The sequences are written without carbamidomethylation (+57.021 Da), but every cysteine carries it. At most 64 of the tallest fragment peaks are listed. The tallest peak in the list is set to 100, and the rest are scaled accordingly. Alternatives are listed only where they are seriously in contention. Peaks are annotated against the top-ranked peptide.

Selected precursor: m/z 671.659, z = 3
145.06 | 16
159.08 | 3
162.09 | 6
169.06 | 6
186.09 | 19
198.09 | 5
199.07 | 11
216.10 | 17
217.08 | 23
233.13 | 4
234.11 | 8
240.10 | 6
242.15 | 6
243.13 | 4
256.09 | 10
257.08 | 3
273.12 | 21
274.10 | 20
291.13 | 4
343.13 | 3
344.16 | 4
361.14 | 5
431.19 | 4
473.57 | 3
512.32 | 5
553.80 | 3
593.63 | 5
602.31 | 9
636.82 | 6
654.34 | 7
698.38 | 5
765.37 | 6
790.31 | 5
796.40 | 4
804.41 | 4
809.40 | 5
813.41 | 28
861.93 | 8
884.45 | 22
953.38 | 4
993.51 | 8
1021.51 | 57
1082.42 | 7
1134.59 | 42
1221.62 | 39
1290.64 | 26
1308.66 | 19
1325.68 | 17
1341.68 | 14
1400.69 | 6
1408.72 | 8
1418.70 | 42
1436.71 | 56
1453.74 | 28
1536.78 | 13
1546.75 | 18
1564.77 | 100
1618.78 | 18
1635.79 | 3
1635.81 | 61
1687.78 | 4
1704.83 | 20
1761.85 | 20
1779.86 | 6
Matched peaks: int. SG 145.06, int. AS 159.08, int. GQ 186.09, y(2)-H2O 216.10, y(2)-NH3 217.08, y(2) 234.11, int. LE 243.13, y(3)-H2O 273.12, y(3)-NH3 274.10, y(3) 291.13, int. SQQ 344.16, y(4)-NH3 361.14, y(5)-H2O 431.19, b(4) 512.32, b(11)-H2O^2 602.31, b(6) 698.38, b(15)-H2O^2 809.40, b(7) 813.41, b(16)^2 861.93, b(8) 884.45, a(9) 993.51, b(9) 1021.51, b(10) 1134.59, b(11) 1221.62, b(12)-H2O 1290.64, b(12) 1308.66, a(13) 1408.72, b(13)-H2O 1418.70, b(13) 1436.71, a(14) 1536.78, b(14)-H2O 1546.75, b(14) 1564.77, b(15)-NH3 1618.78, b(15) 1635.81, b(16)-H2O 1704.83, b(17)-H2O 1761.85, b(17) 1779.86
Interpretation: RLLEGEDAHLSSQQASGQS [0.99]
Mods: none | Elemental formula: C81H133N27O33 | Bond coverage: 13 of 18 | Source protein: Keratin, type I cytoskeletal 16 (KRT16, P08779) | Position in protein: 419-437 | Organism: Homo sapiens | Termini: one end was not made by the enzyme

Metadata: In terms of species, the sample is from Arabidopsis thaliana. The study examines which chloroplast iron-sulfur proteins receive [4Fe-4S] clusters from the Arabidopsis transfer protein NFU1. The sample: material: seedlings; time: 14 days; extract: anti-GFP co-immunoprecipitate. The digest was prepared with trypsin. Data acquired on Q Exactive. The peak lists were processed by MaxQuant, which moves fragments of known charge to their 1+ m/z.